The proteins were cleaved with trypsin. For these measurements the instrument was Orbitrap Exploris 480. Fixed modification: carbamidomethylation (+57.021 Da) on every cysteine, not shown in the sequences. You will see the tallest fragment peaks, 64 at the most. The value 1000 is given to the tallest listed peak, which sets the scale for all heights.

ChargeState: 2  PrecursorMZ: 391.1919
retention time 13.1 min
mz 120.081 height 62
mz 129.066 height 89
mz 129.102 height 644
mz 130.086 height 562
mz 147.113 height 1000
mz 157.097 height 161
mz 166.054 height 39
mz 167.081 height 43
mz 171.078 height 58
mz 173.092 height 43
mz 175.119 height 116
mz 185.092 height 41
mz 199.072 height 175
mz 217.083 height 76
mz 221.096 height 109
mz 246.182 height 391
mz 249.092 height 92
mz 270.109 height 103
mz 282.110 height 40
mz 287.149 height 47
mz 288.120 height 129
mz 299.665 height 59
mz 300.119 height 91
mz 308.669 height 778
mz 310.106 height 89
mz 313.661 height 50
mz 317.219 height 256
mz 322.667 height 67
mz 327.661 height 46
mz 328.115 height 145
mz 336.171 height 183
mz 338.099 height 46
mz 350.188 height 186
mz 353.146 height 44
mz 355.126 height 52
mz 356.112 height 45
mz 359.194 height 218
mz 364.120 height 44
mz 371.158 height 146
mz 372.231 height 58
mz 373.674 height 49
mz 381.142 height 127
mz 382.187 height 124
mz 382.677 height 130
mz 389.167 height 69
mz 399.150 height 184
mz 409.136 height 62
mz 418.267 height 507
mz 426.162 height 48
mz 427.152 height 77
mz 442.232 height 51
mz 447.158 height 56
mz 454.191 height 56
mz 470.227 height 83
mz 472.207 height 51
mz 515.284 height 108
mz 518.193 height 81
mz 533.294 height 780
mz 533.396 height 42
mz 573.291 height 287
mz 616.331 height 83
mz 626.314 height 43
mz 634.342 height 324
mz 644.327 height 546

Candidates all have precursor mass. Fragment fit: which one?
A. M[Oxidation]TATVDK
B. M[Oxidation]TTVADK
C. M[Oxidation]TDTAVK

C, that is, M[Oxidation]TDTAVK. b and y ion matches: 4 for A, 4 for B and 8 for C.

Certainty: 99%
Interpreted peaks: 147.113 [y1] | 246.182 [y2] | 317.219 [y3] | 418.267 [y4] | 533.294 [y5] | 634.342 [y6] | 249.092 [b2] | 364.120 [b3] | 129.102 [y1-H2O] | 130.086 [y1-NH3] | 515.284 [y5-H2O] | 616.331 [y6-H2O] | 308.669 [y6-H2O++] | 185.092 [b2-CH4SO] | 300.119 [b3-CH4SO] | 447.158 [b4-H2O] | 472.207 [b5-CH4SO] | 518.193 [b5-H2O] | 221.096 [a2] | 359.194 [p-CH4SO++] | 382.187 [p-H2O++] | 382.677 [p-NH3++] | 173.092 [TA internal] | 199.072 [TD-H2O internal] | 217.083 [TD internal] | 270.109 [DTA-H2O internal] | 288.120 [DTA internal] | 389.167 [TDTA internal]